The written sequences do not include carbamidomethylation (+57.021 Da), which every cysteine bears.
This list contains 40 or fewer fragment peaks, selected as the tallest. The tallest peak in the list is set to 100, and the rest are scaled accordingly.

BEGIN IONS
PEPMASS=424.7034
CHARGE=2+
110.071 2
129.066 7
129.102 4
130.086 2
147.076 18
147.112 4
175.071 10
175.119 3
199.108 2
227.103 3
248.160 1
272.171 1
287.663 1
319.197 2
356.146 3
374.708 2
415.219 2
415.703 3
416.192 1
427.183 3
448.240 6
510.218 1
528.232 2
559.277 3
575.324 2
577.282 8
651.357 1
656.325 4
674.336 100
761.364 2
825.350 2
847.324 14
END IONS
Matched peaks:
y1 +K: 147.112
y2 +T: 248.160
y3 +A: 319.197
y4 +E: 448.240
y5 +E: 577.282
y6 +P: 674.336
y7 +S: 761.364
b2 +SS: 175.071
y1-H2O: 129.102
y1-NH3: 130.086
y5-H2O: 559.277
y6-H2O: 656.325
a2: 147.076
precursor-NH3++: 416.192
internal PE-CO: 199.108
internal PE: 227.103
internal PEE: 356.146
internal PEEA: 427.183
internal PEEAT: 528.232
Peptide call: SSPEEATK, probability 99%
Molecular formula: C34H57N9O16
Calculated mass: 847.3923 Da
Intensity explained: 82%
Bonds covered: 7 of 7
Termini: one end was not made by the enzyme
Order taken from the database: none

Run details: The origin of the sample is Homo sapiens. 293T cells expressing HA- or Flag-tagged ZMYND8, ubiquitin and SPOP; anti-HA/anti-Flag agarose pull-down, SDS elution, trypsin digestion; EASY-nLC 1200 reversed-phase nanoLC, Orbitrap Exploris 480, HCD MS/MS, data-dependent acquisition. Sample details: strain: HEK293T; material: cell lysate immunoprecipitate; genotype: overexpression of tagged ZMYND8, ubiquitin and SPOP. The protease used was trypsin. Fragment peaks have been charge-reduced to 1+ wherever their charge could be determined.